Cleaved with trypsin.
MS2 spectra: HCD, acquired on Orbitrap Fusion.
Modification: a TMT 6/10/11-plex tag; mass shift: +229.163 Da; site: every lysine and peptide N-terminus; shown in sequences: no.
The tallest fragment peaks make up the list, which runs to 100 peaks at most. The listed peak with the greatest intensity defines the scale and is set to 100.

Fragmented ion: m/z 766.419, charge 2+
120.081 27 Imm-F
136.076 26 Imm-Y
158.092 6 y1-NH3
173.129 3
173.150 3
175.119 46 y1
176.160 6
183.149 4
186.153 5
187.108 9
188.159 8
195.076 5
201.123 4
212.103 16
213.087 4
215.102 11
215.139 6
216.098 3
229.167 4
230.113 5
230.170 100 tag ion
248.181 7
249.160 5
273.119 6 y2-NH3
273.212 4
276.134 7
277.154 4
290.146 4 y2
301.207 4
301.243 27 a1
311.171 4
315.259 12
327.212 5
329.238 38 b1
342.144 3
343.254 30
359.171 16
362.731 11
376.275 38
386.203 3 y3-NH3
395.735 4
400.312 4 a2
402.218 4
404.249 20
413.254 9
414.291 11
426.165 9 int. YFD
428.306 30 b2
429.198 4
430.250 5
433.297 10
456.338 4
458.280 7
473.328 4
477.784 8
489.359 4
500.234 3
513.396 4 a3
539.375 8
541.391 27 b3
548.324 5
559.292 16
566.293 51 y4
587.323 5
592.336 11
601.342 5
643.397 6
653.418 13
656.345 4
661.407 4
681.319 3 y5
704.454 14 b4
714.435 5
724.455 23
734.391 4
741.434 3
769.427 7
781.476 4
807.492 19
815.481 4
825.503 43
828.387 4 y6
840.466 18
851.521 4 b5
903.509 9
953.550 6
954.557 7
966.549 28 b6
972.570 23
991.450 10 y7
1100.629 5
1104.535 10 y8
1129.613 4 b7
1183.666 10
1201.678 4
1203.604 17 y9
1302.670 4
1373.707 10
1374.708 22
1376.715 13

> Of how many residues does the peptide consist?
10 amino acid residues.

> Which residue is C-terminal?
Arginine, written R.

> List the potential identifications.
1) VVIYFDYLDR [99%]

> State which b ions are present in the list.
b1, b2, b3, b4, b5, b6 and b7.

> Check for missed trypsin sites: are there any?
Count: 0.

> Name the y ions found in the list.
y1, y2, y4, y5, y6, y7, y8 and y9.